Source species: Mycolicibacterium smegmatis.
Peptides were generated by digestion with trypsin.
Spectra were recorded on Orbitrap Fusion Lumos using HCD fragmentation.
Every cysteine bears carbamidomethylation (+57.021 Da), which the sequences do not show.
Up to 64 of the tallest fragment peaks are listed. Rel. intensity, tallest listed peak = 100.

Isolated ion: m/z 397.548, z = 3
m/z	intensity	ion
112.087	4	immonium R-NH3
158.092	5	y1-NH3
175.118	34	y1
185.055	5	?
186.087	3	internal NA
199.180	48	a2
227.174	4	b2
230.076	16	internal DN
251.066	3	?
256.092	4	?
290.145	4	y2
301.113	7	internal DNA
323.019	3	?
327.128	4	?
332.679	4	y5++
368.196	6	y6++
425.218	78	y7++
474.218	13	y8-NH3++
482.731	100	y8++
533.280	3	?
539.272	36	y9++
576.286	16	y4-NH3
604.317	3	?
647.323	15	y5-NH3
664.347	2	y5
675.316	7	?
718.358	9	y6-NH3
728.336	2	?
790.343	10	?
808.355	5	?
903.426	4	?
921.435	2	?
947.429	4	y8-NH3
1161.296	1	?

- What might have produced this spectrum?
  1. LIDNAAFRDR, 0.99

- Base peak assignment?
  The signal at m/z 482.731 is annotated y8++: the last 8 residues (DNAAFRDR), charge 2+.

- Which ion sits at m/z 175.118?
  At m/z 175.118 the ion is y1, which denotes the last residue (R), charge 1+.